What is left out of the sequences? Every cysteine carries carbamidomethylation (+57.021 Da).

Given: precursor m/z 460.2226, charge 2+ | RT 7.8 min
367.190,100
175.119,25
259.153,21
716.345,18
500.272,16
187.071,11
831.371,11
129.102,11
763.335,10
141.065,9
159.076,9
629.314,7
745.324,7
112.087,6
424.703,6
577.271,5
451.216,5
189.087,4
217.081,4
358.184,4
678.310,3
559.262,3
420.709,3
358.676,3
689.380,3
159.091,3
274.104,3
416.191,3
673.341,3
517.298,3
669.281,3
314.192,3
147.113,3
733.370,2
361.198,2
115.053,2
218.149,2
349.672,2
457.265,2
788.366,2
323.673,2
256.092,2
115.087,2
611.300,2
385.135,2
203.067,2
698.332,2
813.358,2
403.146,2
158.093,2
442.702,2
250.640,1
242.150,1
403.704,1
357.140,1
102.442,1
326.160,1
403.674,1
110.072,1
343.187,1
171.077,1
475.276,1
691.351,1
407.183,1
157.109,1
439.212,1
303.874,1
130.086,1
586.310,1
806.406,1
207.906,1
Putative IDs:
  ADSEWRR (99%)
Modifications: none | Calculated mass: 918.4308 Da | Share of listed intensity explained: 70% | Bond coverage: 5 of 6 | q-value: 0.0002 | Observed mass: 918.431 Da | Order not shown by the fragments: W5-R6
Fragment ions: [(175.119, "y1"), (517.298, "y3"), (323.673, "y4(2+)"), (733.370, "y5"), (367.190, "y5(2+)"), (424.703, "y6(2+)"), (187.071, "b2"), (274.104, "b3"), (403.146, "b4"), (745.324, "b6"), (157.109, "y1-H2O"), (158.093, "y1-NH3"), (314.192, "y2-NH3"), (500.272, "y3-NH3"), (629.314, "y4-NH3"), (716.345, "y5-NH3"), (358.184, "y5-H2O(2+)"), (358.676, "y5-NH3(2+)"), (831.371, "y6-NH3"), (416.191, "y6-NH3(2+)"), (256.092, "b3-H2O"), (385.135, "b4-H2O"), (159.076, "a2"), (451.216, "parent-H2O(2+)"), (189.087, "int. SE-CO"), (203.067, "int. DS"), (217.081, "int. SE"), (343.187, "int. WR"), (559.262, "int. SEWR"), (112.087, "imm R-NH3"), (159.091, "imm W")]

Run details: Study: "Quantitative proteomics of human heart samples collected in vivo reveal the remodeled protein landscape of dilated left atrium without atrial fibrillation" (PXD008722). Sample from Homo sapiens. Conditions of this sample: material: right atrium biopsy; clinical group: mitral valve regurgitation; fraction: 9. Protein digestion was performed with trypsin. Measured on Q Exactive (HCD).